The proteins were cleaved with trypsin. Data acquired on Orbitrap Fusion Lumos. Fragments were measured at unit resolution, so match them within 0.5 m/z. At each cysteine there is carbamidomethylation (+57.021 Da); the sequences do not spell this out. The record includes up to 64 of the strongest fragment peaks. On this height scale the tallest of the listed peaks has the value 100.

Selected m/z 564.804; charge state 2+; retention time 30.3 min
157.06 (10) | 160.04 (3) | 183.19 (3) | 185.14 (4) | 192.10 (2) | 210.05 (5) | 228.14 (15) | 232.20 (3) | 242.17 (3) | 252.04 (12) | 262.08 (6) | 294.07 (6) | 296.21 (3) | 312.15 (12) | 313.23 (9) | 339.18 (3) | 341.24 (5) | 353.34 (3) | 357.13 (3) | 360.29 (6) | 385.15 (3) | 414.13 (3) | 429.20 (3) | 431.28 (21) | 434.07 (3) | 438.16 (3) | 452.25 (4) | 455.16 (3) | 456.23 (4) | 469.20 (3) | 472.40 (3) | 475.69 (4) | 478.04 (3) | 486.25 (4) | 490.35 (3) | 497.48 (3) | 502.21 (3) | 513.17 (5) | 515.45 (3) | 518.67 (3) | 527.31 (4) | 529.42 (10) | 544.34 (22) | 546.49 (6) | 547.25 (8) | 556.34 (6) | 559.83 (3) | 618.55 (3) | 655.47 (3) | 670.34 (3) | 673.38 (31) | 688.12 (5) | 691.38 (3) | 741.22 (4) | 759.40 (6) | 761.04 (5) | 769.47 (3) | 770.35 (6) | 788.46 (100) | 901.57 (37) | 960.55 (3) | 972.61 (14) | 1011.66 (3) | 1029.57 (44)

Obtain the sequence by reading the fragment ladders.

The precursor ion at m/z 564.804 carries charge 2+, so its neutral mass is 1127.593 Da.

y ladder, read from the C-terminal end, beginning with water plus a proton (19.018):
y2 232.20: +213.18 = a gap, perhaps G + R, or N + V
y3 360.29: +128.09 = K/Q
y4 431.28: +70.99 = A
y5 544.34: +113.06 = L/I
y6 673.38: +129.04 = E
y7 788.46: +115.08 = D
y8 901.57: +113.11 = L/I
y9 972.61: +71.04 = A
y10 1029.57: +56.96 = G
What remains between the final y ion and the whole peptide (MH+)? 99.03 = V

The b ladder begins at 1.007 (a proton) and is read from the N-terminus:
b 157.06: +156.05 = a gap, perhaps R, or G + V
b 228.14: +71.08 = A
b 341.24: +113.10 = L/I
b 456.23: +114.99 = D
b 769.47: +313.24 = a gap (residues unknown)
Last b ion to MH+ minus water: 341.12 = a gap (residues unknown)

Result: VGALDELA(K/Q)[213.18], incomplete where a mass is shown. L stands for leucine or isoleucine, which have the same mass.

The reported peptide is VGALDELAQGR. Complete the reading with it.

Gap 213.18 -> GR (213.123)
Total: 1127.593 Da calculated, 1127.593 Da from the precursor.

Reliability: confident, 99%
Interpreted peaks:
* 788.46 = y7+
* 1029.57 = y10+
* 901.57 = y8+
* 673.38 = y6+
* 544.34 = y5+
* 431.28 = y4+
* 228.14 = b3+
* 972.61 = y9+
* 157.06 = b2+
* 360.29 = y3+
* 770.35 = y7-H2O+
* 341.24 = b4+
* 456.23 = b5+
* 527.31 = y5-NH3+
* 769.47 = b8+
* 655.47 = y6-H2O+
* 232.20 = y2+